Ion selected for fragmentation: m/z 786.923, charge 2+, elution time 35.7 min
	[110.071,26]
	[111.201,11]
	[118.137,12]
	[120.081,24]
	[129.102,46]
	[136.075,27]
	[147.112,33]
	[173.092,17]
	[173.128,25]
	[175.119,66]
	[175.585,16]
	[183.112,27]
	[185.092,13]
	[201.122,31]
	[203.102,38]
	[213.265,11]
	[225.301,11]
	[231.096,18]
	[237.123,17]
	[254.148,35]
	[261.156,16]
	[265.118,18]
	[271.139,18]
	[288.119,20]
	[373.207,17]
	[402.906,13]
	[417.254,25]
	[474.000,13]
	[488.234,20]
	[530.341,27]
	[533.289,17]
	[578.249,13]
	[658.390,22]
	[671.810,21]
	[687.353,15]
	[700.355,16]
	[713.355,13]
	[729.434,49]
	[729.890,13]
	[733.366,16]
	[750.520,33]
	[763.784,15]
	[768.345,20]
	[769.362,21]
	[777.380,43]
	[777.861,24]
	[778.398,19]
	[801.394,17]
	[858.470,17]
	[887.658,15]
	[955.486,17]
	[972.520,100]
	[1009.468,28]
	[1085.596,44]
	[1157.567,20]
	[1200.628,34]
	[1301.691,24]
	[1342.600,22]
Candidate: VTATDINEAQLK[GG]R
Est. probability: 0.99
Labelled peaks: 173.092 [internal TA], 173.128 [a2], 175.119 [y1], 183.112 [b2-H2O], 201.122 [b2], 254.148 [b3-H2O], 288.119 [internal ATD], 373.207 [b4], 417.254 [y2], 488.234 [b5], 530.341 [y3], 658.390 [y4], 729.434 [y5], 778.398 [precursor-NH3++], 858.470 [y6], 955.486 [y7-NH3], 972.520 [y7], 1085.596 [y8], 1200.628 [y9], 1301.691 [y10]

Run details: The biological material was derived from Arabidopsis thaliana. Urea lysis, filter-aided trypsin digestion, K-ε-GG immunoaffinity enrichment of ubiquitinated peptides, label-free; EASY-nLC 1200 C18 115 min gradient, Q Exactive Plus, data-dependent TOP15. The sample: material: seedling; treatment: dexamethasone (DEX); dose: 10 uM; time: 6 h; medium: Murashige and Skoog medium; extract: ubiquitin remnant (K-ε-GG) peptide immunoprecipitation. Protease for the digest: trypsin. Fragmentation was carried out by HCD, with Q Exactive Plus as the instrument.